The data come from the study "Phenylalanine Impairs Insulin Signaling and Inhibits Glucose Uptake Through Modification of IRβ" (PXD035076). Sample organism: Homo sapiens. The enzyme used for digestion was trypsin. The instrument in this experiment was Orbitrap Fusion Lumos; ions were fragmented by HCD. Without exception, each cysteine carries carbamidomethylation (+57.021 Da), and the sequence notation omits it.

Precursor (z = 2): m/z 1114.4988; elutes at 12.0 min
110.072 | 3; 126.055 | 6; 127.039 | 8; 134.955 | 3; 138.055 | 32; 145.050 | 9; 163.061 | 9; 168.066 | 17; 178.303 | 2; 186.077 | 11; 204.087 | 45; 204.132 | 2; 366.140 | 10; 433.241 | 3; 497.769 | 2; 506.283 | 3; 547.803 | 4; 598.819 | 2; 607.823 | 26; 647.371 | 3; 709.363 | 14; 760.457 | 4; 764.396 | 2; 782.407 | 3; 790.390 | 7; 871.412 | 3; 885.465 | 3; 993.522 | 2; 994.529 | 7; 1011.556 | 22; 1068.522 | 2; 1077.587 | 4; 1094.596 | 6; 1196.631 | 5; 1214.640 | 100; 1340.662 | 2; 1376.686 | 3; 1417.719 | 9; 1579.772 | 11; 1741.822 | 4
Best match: HN[Glycan:HexNAc2Hex5]LTITQGK [probable]
PTMs: an N-glycan of composition HexNAc2Hex5 on N2; Formula: C89H150N16O49; Calculated mass: 2226.9738 Da; Precursor error: +4.2 ppm; Share of listed intensity explained: 80%; Bonds covered: 4 of 8; Protein: Insulin receptor (INSR, P06213); Neutral mass: 2226.983 Da; Order not shown by the fragments: H1-N2, T4-I5, T6-Q7, G8-K9
Ion assignments:
110.07 imm H
138.06 ox HexNAc fragment
168.07 ox HexNAc-2H2O
186.08 ox HexNAc-H2O
204.09 ox HexNAc
204.13 y2
366.14 ox HexHexNAc
433.24 y4
506.28 Y0++
607.82 Y1++
647.37 y6
709.36 Y2++
760.46 y7
790.39 Y3++
871.41 Y4++
1011.56 Y0
1214.64 Y1
1417.72 Y2
1579.77 Y3
1741.82 Y4